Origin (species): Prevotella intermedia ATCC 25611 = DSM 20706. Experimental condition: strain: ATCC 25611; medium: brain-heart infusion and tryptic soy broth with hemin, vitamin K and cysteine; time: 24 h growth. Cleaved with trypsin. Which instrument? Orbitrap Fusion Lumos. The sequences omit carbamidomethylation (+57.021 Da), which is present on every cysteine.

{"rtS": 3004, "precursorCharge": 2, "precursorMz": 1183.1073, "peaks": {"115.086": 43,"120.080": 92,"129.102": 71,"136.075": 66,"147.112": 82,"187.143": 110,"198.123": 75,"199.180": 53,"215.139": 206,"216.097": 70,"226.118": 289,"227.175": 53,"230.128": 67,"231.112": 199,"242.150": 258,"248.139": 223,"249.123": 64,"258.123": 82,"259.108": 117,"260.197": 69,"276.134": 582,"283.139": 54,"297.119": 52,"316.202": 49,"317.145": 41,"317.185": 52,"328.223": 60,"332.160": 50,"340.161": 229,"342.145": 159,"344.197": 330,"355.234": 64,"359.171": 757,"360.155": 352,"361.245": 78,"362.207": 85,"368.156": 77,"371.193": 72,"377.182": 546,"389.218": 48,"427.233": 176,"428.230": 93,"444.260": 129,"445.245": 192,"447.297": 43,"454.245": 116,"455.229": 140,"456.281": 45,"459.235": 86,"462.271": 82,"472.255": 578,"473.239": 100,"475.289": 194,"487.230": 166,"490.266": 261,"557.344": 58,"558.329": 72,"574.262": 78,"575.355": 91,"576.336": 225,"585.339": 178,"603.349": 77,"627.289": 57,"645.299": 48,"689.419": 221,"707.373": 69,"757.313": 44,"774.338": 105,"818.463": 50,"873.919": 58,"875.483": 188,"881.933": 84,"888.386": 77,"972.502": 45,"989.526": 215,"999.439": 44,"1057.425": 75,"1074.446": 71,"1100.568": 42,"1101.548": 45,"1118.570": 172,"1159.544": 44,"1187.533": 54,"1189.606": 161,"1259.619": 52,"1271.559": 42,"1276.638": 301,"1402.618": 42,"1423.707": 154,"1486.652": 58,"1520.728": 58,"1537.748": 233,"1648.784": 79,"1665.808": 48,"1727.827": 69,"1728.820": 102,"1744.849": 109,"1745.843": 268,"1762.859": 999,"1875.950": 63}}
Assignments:
147.112: y1
260.197: y2
361.245: y3
475.289: y4
576.336: y5
689.419: y6
818.463: y7
875.483: y8
989.526: y9
1118.570: y10
1189.606: y11
1276.638: y12
1423.707: y13
1537.748: y14
1665.808: y15
1762.859: y16
881.933: y16 2+
1875.950: y17
276.134: b2
377.182: b3
490.266: b4
603.349: b5
129.102: y1-H2O
558.329: y5-H2O
972.502: y9-NH3
1100.568: y10-H2O
1101.548: y10-NH3
1259.619: y12-NH3
1520.728: y14-NH3
1648.784: y15-NH3
1744.849: y16-H2O
1745.843: y16-NH3
258.123: b2-H2O
259.108: b2-NH3
359.171: b3-H2O
360.155: b3-NH3
472.255: b4-H2O
473.239: b4-NH3
585.339: b5-H2O
248.139: a2
462.271: a4
575.355: a5
187.143: internal TL-CO
198.123: internal PQ-CO
199.180: internal LL-CO
215.139: internal TL
216.097: internal TN
226.118: internal PQ
227.175: internal LL
231.112: internal FT-H2O
249.123: internal FT
317.145: internal TNT
328.223: internal TLL
340.161: internal PQN
344.197: internal FTL-H2O
362.207: internal FTL
487.230: internal PQNF
574.262: internal PQNFS
645.299: internal PQNFSA
120.080: immonium F
Putative IDs: {"QFTLLPQNFSAENGELTNTLK": 0.99}
Formula: C105H165N27O35 | Calculated mass: 2364.1961 Da | Error: +1.7 ppm | Matched intensity: 77% | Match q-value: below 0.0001 | Observed mass: 2364.200 Da | Stretches of unproven order: Q1-F2